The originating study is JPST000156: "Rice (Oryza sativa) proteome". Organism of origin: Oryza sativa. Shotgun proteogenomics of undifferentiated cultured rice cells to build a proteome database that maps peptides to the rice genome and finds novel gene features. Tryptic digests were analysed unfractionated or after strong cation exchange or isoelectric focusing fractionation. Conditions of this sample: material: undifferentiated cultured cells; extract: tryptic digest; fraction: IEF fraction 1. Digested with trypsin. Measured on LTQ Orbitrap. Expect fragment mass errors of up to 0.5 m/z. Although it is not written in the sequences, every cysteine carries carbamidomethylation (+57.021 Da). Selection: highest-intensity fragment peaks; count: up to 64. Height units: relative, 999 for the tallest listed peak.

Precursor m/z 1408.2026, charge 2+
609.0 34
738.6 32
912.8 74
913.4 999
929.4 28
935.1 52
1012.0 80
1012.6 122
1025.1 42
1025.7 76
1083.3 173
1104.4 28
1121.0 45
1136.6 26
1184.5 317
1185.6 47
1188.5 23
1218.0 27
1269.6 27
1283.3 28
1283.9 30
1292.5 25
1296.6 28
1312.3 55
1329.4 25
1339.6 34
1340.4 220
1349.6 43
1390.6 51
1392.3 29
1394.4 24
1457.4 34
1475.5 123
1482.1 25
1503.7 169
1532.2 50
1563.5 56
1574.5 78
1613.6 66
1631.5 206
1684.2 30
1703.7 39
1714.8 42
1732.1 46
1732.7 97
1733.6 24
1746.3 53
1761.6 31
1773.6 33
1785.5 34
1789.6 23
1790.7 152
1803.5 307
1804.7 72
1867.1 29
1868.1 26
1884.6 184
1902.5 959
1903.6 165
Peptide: VEAEEQPEISEAYGVTAVPYFVFLK [90%]
Modifications: none | Formula: C132H195N27O41 | Error: -3.5 ppm | Share of listed intensity explained: 76% | Cleavages seen: 8 of 24 | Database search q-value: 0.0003 | Precursor neutral mass: 2814.391 Da
Labelled peaks: {"y7": 913.4, "b18": 1902.5, "y10": 1184.5, "b17": 1803.5, "y12": 1340.4, "b15": 1631.5, "b18-H2O": 1884.6, "y9": 1083.3, "y13": 1503.7, "b18 M+1": 1903.6, "y16": 1790.7, "b13": 1475.5, "y8": 1012.6, "b16": 1732.7, "b17 M+1": 1804.7, "b15-H2O": 1613.6, "b12": 1312.3, "y10 M+1": 1185.6, "y15": 1703.7, "b17-H2O": 1785.5, "b13-H2O": 1457.4, "b16 M+1": 1733.6}